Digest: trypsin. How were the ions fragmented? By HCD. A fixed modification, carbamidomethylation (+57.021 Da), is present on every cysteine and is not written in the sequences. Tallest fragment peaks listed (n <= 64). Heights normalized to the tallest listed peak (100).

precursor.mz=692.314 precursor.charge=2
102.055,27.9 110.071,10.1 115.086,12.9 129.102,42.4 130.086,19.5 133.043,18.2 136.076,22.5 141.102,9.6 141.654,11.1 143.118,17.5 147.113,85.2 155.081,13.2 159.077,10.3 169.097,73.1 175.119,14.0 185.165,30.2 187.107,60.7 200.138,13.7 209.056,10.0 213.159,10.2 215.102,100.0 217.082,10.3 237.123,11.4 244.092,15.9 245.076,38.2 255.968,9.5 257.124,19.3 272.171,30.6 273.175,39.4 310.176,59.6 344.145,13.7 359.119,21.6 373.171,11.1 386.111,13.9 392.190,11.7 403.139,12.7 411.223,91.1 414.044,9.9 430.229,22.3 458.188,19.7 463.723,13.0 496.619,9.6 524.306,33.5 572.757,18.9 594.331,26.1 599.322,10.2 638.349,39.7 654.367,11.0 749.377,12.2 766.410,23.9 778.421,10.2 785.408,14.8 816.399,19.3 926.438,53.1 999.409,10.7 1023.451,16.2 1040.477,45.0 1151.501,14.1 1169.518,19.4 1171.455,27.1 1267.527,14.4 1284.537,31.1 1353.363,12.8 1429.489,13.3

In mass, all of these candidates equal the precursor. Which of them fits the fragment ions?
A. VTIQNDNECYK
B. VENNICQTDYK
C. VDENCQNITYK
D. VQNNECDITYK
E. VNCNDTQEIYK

C, that is, VDENCQNITYK. Per candidate, the matched b and y ions number 3 for A, 3 for B, 13 for C, 5 for D and 3 for E.

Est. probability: 99%
Matched peaks: 147.113: y1; 310.176: y2; 411.223: y3; 524.306: y4; 638.349: y5; 766.410: y6; 926.438: y7; 463.723: y7^2+; 1040.477: y8; 1169.518: y9; 215.102: b2; 344.145: b3; 458.188: b4; 129.102: y1-18; 130.086: y1-17; 749.377: y6-17; 1023.451: y8-17; 1267.527: y10-17; 187.107: a2; 217.082: DE-28 internal; 244.092: EN internal; 245.076: DE internal; 359.119: DEN internal; 403.139: NCQ internal; 102.055: imm(E); 133.043: imm(C(cam)); 136.076: imm(Y)